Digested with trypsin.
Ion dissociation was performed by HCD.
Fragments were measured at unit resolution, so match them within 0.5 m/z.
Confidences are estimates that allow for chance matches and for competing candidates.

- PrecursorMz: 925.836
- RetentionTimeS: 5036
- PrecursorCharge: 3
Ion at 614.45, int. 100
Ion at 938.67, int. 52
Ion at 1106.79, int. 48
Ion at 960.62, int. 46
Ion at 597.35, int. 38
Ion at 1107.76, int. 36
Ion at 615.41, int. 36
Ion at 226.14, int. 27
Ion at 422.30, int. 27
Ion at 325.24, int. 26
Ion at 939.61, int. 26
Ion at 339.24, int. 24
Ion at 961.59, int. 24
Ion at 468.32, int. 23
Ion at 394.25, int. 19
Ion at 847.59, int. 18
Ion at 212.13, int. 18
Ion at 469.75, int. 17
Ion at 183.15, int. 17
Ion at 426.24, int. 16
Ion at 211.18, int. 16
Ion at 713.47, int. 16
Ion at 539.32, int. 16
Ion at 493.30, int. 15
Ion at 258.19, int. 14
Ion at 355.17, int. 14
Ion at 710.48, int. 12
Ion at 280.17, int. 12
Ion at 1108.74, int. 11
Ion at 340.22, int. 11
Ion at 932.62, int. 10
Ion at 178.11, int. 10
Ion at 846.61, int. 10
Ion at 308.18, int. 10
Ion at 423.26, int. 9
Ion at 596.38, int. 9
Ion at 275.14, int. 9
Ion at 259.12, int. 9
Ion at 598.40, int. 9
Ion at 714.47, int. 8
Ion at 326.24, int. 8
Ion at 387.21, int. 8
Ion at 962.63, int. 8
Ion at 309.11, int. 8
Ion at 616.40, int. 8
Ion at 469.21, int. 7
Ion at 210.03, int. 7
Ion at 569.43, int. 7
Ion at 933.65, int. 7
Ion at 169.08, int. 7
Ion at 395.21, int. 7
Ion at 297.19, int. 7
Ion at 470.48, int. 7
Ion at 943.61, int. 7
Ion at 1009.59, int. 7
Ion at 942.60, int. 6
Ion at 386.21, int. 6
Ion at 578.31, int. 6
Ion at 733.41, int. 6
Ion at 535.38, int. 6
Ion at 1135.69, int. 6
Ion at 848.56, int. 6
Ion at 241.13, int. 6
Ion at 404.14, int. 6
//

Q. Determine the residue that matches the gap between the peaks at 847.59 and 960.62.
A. The two peaks differ by 113.03; this matches leucine or isoleucine (L/I), residue mass 113.08.

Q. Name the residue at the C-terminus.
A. Lysine (K).

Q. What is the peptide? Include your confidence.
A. GGPPLPQEAIPLQEELPAPQVPIEQK
How sure: 99%

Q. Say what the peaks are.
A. 212.13 (b3), 258.19 (y2-NH3), 275.14 (y2), 386.21 (y3-H2O), 387.21 (y3-NH3), 422.30 (b5), 423.26 (b5 13C), 596.38 (y5-H2O), 614.45 (y5), 615.41 (y5 13C), 713.47 (y6), 847.59 (b9), 848.56 (b9 13C), 932.62 (a10), 938.67 (y8), 939.61 (y8 13C), 942.60 (b10-H2O), 943.61 (b10-NH3), 960.62 (b10), 961.59 (b10 13C), 1009.59 (y9), 1106.79 (y10), 1107.76 (y10 13C)

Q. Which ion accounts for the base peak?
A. m/z 614.45 is y5: the last 5 residues (PIEQK), charge 1+.

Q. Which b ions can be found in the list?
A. b3, b5, b9 and b10.

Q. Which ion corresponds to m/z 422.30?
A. The identity of the m/z 422.30 peak is b5: the first 5 residues (GGPPL), charge 1+.

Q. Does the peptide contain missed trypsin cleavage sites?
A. No missed sites.